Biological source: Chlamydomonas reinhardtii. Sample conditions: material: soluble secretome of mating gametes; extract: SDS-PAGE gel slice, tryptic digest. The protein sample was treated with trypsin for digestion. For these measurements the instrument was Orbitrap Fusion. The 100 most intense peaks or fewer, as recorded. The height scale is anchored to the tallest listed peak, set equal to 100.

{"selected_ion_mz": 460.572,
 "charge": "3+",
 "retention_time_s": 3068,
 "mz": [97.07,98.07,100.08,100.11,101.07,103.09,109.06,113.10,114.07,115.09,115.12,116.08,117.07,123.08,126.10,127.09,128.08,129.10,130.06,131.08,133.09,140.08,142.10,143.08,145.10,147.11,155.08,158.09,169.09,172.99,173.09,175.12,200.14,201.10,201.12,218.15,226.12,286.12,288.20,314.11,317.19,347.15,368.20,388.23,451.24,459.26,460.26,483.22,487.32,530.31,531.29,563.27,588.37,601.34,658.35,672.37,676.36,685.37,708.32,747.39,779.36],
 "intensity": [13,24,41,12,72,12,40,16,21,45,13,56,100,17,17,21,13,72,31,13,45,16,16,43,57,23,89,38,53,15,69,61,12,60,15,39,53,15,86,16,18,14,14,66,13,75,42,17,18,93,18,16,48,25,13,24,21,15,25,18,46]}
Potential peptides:
  AGPGAEPGAAAAAAAAR | 0.99
Modified residues: none | Molecular formula: C57H94N20O20 | Theoretical neutral mass: 1378.6953 Da | Explained intensity: 25% | Order not fixed by the main ion series: A1-P3, G4-E6, P7-A9
Annotation:
101.07	a2
158.09	y1-NH3
175.12	y1
226.12	b3
317.19	y3
388.23	y4
483.22	b6
530.31	y6
601.34	y7
672.37	y8
708.32	b9
779.36	b10